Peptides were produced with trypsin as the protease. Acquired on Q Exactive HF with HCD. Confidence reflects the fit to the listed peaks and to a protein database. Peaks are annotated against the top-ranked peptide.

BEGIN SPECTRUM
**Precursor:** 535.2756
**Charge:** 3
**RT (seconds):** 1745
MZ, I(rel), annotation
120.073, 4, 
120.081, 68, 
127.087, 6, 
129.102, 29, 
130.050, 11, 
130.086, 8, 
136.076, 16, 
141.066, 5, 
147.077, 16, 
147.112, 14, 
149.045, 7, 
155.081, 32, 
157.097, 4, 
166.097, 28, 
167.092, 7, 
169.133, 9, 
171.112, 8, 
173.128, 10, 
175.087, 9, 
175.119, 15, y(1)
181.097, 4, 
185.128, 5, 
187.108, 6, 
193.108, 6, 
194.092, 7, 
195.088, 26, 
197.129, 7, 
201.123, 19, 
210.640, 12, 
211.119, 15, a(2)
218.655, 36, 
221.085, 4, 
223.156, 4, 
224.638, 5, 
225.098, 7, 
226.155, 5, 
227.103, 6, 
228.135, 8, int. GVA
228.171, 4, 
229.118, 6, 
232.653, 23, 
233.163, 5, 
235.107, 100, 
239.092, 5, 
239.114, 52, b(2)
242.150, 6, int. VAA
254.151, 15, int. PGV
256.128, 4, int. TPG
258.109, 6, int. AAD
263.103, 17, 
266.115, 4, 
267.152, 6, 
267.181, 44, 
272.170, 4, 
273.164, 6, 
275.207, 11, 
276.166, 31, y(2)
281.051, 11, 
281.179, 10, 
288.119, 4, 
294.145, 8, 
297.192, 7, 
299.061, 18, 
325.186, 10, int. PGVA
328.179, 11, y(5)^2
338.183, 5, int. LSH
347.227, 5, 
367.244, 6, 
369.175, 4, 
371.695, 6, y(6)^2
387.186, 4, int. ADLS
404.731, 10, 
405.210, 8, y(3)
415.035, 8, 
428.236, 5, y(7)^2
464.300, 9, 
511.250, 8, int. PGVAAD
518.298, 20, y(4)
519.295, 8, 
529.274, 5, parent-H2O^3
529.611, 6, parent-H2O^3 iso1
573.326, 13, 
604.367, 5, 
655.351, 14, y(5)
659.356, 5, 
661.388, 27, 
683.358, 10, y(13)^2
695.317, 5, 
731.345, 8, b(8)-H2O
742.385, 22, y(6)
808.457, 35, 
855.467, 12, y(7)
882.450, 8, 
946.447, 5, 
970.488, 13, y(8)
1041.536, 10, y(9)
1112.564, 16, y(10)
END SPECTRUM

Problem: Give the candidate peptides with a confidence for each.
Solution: HTPGVAADLSHIETR - high

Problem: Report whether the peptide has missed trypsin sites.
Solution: Zero.

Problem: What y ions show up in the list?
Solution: y1, y2, y3, y4, y5, y6, y7, y8, y9, y10 and y13.